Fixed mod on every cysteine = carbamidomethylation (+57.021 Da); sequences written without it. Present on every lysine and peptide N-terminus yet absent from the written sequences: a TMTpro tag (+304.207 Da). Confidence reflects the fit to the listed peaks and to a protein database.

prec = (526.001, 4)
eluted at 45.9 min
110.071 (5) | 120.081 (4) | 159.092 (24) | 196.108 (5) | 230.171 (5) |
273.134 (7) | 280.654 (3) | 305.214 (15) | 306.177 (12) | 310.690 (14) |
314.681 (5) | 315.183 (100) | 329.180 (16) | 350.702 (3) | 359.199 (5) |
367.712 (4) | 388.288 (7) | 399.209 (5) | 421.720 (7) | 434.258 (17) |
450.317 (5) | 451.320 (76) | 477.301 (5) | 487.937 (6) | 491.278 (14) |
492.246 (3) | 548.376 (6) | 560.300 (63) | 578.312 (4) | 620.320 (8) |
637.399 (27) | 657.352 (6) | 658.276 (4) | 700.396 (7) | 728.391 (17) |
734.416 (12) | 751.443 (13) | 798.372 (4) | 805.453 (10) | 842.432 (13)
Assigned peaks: 728.391 -> b4 | 842.432 -> b5 +N | 421.720 -> b5(2+) | 700.396 -> a4 | 110.071 -> imm(H) | 120.081 -> imm(F)
Candidate: TAHNNNS[Phospho]S[Phospho]RFGK (confidence 0.90)
Monoisotopic mass: 2099.9800 Da
Share of listed intensity explained: 9%
Neutral mass: 2099.975 Da
Stretches of unproven order: T1-N4, N6-K12

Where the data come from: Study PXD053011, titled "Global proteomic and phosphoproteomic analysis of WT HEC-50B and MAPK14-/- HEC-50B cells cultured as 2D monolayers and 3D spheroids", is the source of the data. Species of origin: Homo sapiens. Conditions of this sample: strain: HEC-50B; material: cells; time: 12 days culture; extract: phosphopeptides (Fe-NTA enrichment); mixed conditions: wild type and MAPK14 knockout, 2D monolayer and 3D spheroid; fraction: 4. The proteins underwent trypsin digestion. The mass spectrometer used was Orbitrap Exploris 480, with HCD as the fragmentation method.